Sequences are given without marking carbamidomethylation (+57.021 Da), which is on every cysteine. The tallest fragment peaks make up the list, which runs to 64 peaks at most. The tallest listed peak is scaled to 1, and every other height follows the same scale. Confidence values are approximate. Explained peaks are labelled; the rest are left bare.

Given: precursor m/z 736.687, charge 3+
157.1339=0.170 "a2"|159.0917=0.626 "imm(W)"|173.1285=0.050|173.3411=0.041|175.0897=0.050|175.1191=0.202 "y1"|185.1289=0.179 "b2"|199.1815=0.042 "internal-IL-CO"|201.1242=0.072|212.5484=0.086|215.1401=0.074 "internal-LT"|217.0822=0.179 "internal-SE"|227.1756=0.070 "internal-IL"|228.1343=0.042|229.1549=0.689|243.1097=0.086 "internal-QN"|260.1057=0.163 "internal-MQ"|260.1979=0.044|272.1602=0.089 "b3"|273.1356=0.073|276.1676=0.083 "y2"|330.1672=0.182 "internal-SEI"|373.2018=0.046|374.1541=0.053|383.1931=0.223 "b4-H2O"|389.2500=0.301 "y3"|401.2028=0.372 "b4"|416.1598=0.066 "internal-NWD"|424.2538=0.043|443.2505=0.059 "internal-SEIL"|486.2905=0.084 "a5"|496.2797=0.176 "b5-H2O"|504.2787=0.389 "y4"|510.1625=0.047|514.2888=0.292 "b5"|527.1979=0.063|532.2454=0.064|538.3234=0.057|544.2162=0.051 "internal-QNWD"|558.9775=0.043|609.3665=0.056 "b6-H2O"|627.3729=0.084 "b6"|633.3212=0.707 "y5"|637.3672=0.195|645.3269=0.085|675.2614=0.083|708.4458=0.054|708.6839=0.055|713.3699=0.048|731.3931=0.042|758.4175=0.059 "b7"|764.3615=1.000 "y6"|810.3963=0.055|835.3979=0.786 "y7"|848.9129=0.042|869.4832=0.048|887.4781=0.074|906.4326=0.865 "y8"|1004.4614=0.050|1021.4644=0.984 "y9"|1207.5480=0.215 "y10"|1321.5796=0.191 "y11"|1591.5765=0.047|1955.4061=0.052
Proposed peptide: LASEILMQNWDAAMEDLTR with an M+1 precursor 0.90
Modified residues: none | Elemental formula: C94H151N25O32S2 | Theoretical neutral mass: 2206.0398 Da | Matched intensity: 79%

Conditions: Taxon: Homo sapiens. Conditions of this sample: material: lung tissue; clinical group: lung adenocarcinoma tumor; method: nanoLC-MS/MS, Q Exactive Plus, data-dependent, label-free. Protease for the digest: trypsin. Fragmentation | HCD.